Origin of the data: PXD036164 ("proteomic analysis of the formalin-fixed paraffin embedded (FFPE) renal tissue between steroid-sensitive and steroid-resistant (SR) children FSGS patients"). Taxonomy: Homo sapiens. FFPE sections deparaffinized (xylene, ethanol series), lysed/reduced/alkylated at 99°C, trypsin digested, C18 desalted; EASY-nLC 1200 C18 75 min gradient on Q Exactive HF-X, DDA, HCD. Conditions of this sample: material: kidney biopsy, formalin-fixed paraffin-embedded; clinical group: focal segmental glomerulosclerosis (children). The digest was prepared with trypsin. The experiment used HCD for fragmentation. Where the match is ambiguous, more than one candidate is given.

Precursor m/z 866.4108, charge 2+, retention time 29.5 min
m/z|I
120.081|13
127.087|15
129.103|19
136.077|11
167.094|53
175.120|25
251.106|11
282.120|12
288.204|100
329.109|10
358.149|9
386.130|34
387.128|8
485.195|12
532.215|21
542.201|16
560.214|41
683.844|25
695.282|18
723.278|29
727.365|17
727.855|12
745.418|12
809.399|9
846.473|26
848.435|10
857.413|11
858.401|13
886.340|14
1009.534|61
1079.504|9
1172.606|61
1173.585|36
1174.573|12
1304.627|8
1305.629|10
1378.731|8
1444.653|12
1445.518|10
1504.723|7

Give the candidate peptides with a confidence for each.
1. DYSH(+57.02)YYTTIQDLR | fairly confident, 90%

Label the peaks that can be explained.
136.077: imm. Y; 175.120: y1; 251.106: a2; 282.120: SH(+57.02) internal; 288.204: y2; 485.195: b7-H2O^2; 532.215: a4; 542.201: b4-H2O; 560.214: b4; 683.844: y10^2; 695.282: a5; 723.278: b5; 727.365: y11^2; 745.418: y6; 846.473: y7; 886.340: b6; 1009.534: y8; 1172.606: y9

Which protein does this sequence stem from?
Keratin, type I cytoskeletal 19 (KRT19, P08727), residues 126 to 138.

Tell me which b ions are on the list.
b4, b5 and b6.

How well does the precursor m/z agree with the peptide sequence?
Calculated m/z 866.4023 implies an error of +9.8 ppm.

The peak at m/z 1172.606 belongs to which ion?
m/z: 1172.606 | Ion: y9 | Description: the last 9 residues (YYTTIQDLR), charge 1+